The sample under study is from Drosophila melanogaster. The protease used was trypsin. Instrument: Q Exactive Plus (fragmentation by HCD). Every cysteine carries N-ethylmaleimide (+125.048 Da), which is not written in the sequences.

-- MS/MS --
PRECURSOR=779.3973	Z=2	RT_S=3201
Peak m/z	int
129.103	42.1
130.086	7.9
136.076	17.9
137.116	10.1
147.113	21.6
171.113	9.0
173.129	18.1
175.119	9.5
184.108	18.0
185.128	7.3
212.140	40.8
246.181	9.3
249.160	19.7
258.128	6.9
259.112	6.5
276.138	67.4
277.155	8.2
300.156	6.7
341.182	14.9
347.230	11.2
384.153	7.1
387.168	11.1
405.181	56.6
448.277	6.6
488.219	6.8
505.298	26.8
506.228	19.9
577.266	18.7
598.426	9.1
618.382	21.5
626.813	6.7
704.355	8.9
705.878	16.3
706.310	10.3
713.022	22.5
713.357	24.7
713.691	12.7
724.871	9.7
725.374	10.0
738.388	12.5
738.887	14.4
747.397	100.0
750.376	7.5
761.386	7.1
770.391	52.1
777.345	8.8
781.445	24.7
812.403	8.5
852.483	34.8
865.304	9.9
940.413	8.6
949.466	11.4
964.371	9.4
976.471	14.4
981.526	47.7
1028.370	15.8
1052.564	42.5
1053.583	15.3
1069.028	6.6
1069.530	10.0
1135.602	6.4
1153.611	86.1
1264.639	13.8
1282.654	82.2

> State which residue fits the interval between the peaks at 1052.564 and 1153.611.
With a residue mass of 101.048, threonine (T) matches the gap of 101.047.

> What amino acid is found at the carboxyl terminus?
Lysine, i.e. K.

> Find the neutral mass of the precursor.
1556.780 Da. Working: subtract the proton mass 1.00728 from the m/z, then multiply by 2.

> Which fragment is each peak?
y1 +K (147.113), y2 +V (246.181), y3 +T (347.230), y4 +T (448.277), y5 +G (505.298), y6 +L (618.382), y7 +Y (781.445), y8 +A (852.483), y9 +E (981.526), y10 +A (1052.564), y11 +T (1153.611), y12 +E (1282.654), y13++ +K (705.878), b2 +M[Oxidation]K (276.138), b3 +E (405.181), b4 +T (506.228), b5 +A (577.266), b6 +E (706.310), b7 +A (777.345), b8 +Y (940.413), y1-H2O (129.103), y1-NH3 (130.086), y11-H2O (1135.602), y12-H2O (1264.639), b2-CH4SO (212.140), b2-H2O (258.128), b2-NH3 (259.112), b3-CH4SO (341.182), b3-H2O (387.168), b4-H2O (488.219), parent-CH4SO++ (747.397), parent-H2O++ (770.391), internal-LG (171.113), internal-YL-CO (249.160), internal-YL (277.155), imm. Y (136.076)

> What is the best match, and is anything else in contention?
1. M[Oxidation]KETAEAYLGTTVK: 0.99

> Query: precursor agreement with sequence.
Since the calculated m/z is 779.3951, the error works out to +2.8 ppm.

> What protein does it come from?
Heat shock protein 68 (Hsp68, O97125), residues 124 to 137.